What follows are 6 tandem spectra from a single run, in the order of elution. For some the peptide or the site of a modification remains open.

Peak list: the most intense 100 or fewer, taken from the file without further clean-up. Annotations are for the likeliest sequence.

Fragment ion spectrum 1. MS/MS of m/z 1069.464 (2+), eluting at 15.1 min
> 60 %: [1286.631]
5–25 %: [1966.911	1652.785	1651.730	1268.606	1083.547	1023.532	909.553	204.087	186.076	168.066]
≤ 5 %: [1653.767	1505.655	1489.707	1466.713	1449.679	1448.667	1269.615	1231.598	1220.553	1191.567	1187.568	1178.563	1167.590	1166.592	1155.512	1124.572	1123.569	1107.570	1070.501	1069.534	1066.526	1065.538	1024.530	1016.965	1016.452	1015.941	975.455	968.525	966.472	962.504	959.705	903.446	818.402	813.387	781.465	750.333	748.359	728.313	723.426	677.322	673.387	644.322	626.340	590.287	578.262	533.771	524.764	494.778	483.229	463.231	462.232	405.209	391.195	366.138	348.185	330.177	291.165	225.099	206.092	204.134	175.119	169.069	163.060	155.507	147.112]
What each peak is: y1 147.112 | y2 204.134 | y3 291.165 | y4-H2O 330.177 | y4 348.185 | b3 391.195 | y5 405.209 | b4 462.232 | b4 isotope 463.231 | b9-CH4SO 813.387
Top candidate: VYQAGGM[Oxidation]PGGMHEASDAGGGSGK at M+1, probability 35%; alternatively VYQAGGMPGGM[Oxidation]HEASDAGGGSGK at M+1, probability 20%

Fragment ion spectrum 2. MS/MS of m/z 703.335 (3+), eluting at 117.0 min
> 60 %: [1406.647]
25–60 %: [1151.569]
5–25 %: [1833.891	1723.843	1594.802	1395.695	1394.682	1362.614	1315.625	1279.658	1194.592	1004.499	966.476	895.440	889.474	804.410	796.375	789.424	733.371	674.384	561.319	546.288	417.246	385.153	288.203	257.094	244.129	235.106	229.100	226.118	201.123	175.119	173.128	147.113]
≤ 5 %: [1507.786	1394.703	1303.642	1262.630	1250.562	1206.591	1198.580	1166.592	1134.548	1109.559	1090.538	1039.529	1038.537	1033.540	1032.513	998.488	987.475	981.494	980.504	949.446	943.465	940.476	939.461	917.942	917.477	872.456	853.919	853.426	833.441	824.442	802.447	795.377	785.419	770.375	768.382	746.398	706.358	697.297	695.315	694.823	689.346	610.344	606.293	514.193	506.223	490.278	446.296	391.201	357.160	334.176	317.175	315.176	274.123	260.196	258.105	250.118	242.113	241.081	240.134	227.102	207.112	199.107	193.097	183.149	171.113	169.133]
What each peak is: y1 175.119 | b2 274.123 | y2 288.203 | a3 357.160 | b3 385.153 | y3 417.246 | int. DKFD 506.223 | b4 514.193 | y4 546.288 | y5 674.384 | y6-NH3 785.419 | y6 802.447 | y14-H2O++ 853.426 | y7-NH3 872.456 | y7 889.474 | y15++ 917.942 | y8-NH3 987.475 | y8 1004.499 | y9-NH3 1134.548 | y9 1151.569 | y10-NH3 1262.630 | y10 1279.658 | y11 1394.682 | y11 isotope 1395.695 | y12 1507.786 | y13 1594.802 | y14 1723.843
Top candidate: C[Carbamidomethyl]LQ[Ammonia-loss]ESIDKFDSQKEELR, probability 75%

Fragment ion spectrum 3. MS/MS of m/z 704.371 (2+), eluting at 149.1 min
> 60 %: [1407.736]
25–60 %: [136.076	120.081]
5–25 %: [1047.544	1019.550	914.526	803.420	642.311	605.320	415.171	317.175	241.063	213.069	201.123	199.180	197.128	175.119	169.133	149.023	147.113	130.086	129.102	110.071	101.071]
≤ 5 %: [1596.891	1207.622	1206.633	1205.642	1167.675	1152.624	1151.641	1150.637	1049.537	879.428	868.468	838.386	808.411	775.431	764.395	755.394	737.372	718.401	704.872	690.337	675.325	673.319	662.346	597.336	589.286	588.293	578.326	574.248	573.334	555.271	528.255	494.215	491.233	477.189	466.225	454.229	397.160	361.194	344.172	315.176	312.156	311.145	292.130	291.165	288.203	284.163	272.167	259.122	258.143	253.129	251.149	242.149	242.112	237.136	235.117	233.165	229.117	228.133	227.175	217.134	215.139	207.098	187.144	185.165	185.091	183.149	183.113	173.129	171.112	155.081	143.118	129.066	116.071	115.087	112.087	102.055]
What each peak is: immonium R-NH3 112.087 | immonium F 120.081 | y1 175.119 | a2 213.069 | b2 241.063 | y2-NH3 344.172 | y2 361.194 | a4 466.225 | b4-NH3 477.189 | y3-NH3 491.233 | b4 494.215 | b5-NH3 574.248 | y4-NH3 588.293 | y4 605.320 | a6 662.346 | b6-NH3 673.319 | b6 690.337 | y5 718.401 | a7 775.431 | b7 803.420 | y7 914.526 | a9 1019.550 | b9 1047.544 | y9-NH3 1150.637 | y9-NH3 isotope 1151.641 | y9 1167.675 | p 1407.736
Top candidate: C[Pyro-carbamidomethyl]PPRPVLPFWR, probability 75%

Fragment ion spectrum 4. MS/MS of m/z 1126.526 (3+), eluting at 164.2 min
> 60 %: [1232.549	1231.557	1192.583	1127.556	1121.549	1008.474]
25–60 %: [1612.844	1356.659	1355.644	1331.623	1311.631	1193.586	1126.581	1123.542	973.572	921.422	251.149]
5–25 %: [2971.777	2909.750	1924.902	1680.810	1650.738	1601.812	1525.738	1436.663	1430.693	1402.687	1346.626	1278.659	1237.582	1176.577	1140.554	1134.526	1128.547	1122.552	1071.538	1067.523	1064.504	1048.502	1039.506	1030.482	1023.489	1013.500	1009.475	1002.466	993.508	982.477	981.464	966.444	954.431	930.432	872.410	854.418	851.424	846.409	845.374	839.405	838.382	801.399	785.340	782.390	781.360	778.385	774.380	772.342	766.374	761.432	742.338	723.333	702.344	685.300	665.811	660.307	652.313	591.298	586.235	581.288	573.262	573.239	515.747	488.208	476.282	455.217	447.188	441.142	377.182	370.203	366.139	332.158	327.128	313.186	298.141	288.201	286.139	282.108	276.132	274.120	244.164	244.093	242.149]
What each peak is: int. DGL 286.139 | y2 288.201 | y4 476.282 | b9++ 515.747 | y5 591.298 | b14-H2O++ 772.342 | b14++ 781.360 | y7-H2O 846.409 | y8 921.422 | b18++ 954.431 | b19-NH3++ 1002.466 | y9 1008.474 | y9 isotope 1009.475 | b9 1030.482 | y10 1121.549 | y10 isotope 1122.552 | y11 1192.583 | y11 isotope 1193.586 | b12 1331.623 | y12 1355.644 | y25-NH3++ 1356.659 | a13 1402.687 | b13 1430.693 | y14 1525.738
Top candidate: SLHGHN[Deamidated]HFVSDVVMSSDGLYALSGSWDSTLR at M+2, probability 90%
Calculated mass: 3374.5626 Da
Intensity explained: 34%

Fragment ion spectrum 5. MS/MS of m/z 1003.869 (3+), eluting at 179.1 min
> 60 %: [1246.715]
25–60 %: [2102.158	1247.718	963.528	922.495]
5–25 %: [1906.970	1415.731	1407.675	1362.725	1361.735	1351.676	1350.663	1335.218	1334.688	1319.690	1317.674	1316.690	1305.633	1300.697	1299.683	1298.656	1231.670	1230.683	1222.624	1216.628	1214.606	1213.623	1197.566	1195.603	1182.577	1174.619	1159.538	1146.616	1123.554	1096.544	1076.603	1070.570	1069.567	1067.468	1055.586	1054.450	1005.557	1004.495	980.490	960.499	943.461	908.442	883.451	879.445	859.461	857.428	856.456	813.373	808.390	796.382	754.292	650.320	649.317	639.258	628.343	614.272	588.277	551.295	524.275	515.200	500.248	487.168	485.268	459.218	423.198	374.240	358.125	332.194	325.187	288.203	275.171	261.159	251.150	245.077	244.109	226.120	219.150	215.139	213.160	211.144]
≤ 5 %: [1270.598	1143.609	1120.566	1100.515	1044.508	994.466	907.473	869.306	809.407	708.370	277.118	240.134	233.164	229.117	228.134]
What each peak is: y2 288.203 | b4-H2O 325.187 | int. DLRD 500.248 | b6 551.295 | y7-NH3 859.461 | b9 908.442 | y8 963.528 | y9 1076.603 | y11 1246.715 | y11 isotope 1247.718 | y12 1361.735 | b13 1407.675 | y18 2102.158
Top candidate: AGTLAHLEDLRDDKLN[Deamidated]GIISLFQAEIR, probability 90%
Calculated mass: 3008.5931 Da
Intensity explained: 27%

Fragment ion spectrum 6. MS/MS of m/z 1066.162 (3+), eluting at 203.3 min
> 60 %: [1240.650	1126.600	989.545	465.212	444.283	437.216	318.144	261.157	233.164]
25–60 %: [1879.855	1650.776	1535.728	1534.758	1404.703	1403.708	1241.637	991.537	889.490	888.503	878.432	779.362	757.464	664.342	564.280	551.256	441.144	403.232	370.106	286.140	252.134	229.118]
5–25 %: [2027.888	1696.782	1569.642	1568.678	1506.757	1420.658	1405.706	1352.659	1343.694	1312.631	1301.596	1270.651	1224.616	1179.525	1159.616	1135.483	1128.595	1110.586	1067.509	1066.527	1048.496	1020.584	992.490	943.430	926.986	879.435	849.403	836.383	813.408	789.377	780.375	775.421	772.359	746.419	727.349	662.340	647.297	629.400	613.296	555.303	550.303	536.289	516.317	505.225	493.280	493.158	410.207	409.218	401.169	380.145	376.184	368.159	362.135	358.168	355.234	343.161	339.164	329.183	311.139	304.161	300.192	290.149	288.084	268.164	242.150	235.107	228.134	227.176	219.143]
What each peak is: b3 268.164 | y2 304.161 | int. PGY 318.144 | int. QLL 355.234 | int. YTD-H2O 362.135 | int. GYF 368.159 | int. YTD 380.145 | y3 403.232 | int. YFV 410.207 | int. PGYF 465.212 | int. FDDD 493.158 | y4 516.317 | y9-NH3++ 555.303 | int. PGYFV 564.280 | y5 629.400 | int. PGYFVY 727.349 | y6 757.464 | y7 888.503 | y8 989.545 | y9 1126.600 | y10 1240.650 | y11 1403.708 | y11 isotope 1404.703 | y11 2nd isotope 1405.706 | y12 1534.758 | y15 1879.855
Top candidate: IPGYFVYTDLFDDDMYNHTMQLLVER at M+1, probability 90%; alternatively IPGYFVYTDLFDDDMYN[Deamidated]HTMQLLVER, probability 5%
Calculated mass: 3194.4729 Da
Intensity explained: 37%
From protein: Complement component 1 Q subcomponent-binding protein, mitochondrial (A0A5K4FBN8)
Location: 179-204

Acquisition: The analysed material came from Schistosoma mansoni. Proteins were digested with trypsin.